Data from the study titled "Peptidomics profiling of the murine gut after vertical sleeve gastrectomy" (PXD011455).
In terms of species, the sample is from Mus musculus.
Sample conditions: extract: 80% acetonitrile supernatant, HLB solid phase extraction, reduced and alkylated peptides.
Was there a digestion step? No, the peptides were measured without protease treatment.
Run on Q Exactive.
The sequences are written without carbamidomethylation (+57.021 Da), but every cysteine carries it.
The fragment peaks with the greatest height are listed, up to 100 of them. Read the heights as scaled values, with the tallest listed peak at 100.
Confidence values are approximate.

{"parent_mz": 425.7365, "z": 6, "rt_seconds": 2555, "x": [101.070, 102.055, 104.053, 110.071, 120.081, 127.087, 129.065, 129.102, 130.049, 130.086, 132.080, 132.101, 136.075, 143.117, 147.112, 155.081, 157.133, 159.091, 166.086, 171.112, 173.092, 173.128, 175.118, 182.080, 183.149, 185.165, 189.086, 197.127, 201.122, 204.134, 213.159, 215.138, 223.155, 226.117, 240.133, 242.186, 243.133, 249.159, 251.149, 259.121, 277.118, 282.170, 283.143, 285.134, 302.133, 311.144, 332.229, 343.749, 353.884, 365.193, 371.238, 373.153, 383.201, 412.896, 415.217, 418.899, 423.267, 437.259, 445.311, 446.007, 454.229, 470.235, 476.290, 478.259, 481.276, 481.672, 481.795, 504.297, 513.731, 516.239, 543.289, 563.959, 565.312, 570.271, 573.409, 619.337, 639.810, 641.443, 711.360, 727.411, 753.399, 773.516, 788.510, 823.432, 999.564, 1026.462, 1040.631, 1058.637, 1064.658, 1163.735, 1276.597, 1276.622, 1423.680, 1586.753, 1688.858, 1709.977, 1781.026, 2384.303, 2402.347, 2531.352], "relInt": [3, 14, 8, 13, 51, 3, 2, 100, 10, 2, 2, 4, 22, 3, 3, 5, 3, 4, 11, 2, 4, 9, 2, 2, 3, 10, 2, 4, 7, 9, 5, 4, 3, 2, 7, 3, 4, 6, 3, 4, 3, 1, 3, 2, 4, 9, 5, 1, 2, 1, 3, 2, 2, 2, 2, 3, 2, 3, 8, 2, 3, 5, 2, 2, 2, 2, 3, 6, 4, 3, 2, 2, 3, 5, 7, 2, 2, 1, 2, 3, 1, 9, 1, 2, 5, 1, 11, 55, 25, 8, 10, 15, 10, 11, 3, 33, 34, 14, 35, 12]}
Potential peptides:
1. (+42.01)-SEKFEVKDLNMKPGMSLKIKGK: 90%
PTMs: acetylation on the N-terminus; Monoisotopic mass: 2548.3757 Da; Error: -0.1 ppm; Backbone bonds with an ion: 9 of 21; Neutral mass: 2548.375 Da; Order not shown by the fragments: E2-K12, P13-M15
Fragment ions: a1+ 102.055, imm(M) 104.053, imm(F) 120.081, y1-H2O+ 129.102, b1+ 130.049, y1-NH3+ 130.086, y1+ 147.112, y2+ 204.134, b4-NH3++ 259.121, y3+ 332.229, y6++ 343.749, PGMS internal 373.153, y4+ 445.311, b4-H2O+ 516.239, y5+ 573.409, y7+ 773.516, y18-H2O++ 999.564, y10-H2O+ 1040.631, y10+ 1058.637